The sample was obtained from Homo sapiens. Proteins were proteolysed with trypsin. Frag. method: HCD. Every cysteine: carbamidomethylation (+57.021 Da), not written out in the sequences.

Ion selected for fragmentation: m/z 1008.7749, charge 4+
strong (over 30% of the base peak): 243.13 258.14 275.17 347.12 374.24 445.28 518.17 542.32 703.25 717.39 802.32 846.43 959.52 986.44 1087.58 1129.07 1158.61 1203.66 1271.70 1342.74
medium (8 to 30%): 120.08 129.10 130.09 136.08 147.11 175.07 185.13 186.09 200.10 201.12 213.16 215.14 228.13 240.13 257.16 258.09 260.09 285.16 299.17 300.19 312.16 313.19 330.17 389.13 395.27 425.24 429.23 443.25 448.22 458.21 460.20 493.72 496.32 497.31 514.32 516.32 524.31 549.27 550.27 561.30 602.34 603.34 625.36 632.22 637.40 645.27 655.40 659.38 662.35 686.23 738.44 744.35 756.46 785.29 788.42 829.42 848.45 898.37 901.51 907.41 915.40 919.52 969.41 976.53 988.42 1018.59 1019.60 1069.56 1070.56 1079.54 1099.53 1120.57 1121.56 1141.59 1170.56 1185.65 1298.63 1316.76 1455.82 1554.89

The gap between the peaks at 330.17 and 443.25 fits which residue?
Observed difference: 113.08. Matching residue: leucine or isoleucine (L/I). Residue mass: 113.08.

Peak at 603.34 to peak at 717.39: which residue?
Difference 114.05, in line with asparagine (N) (residue mass 114.04).

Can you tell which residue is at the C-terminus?
K, that is, lysine.

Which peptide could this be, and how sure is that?
LESLVLTYVNAISSGDLPCMENAVLALAQIENSAAVQK [99%]

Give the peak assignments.
147.11 y1, 275.17 y2, 374.24 y3, 445.28 y4, 516.32 y5, 603.34 y6, 717.39 y7, 846.43 y8, 959.52 y9, 1087.58 y10, 1158.61 y11, 1271.70 y12, 1342.74 y13, 1455.82 y14, 1554.89 y15, 1129.07 y21^2, 243.13 b2, 330.17 b3, 443.25 b4, 542.32 b5, 655.40 b6, 756.46 b7, 919.52 b8, 1018.59 b9, 1203.66 b11, 1316.76 b12, 129.10 y1-H2O, 130.09 y1-NH3, 257.16 y2-H2O, 258.14 y2-NH3, 1069.56 y10-H2O, 1070.56 y10-NH3, 1141.59 y11-NH3, 312.16 b3-H2O, 425.24 b4-H2O, 524.31 b5-H2O, 637.40 b6-H2O, 738.44 b7-H2O, 901.51 b8-H2O, 1185.65 b11-H2O, 215.14 a2, 514.32 a5, 175.07 int SS, 185.13 int AI, 186.09 int NA, 200.10 int AQ, 201.12 int SL, 213.16 int LV, 228.13 int VQ, 258.09 int PC, 260.09 int SGD, 285.16 int VNA, 299.17 int NAI, 300.19 int SLV, 313.19 int LAQ, 347.12 int SSGD, 389.13 int PCM, 429.23 int ESLV, 448.22 int YVNA, 518.17 int PCME, 632.22 int PCMEN, 703.25 int PCMENA, 136.08 immonium Y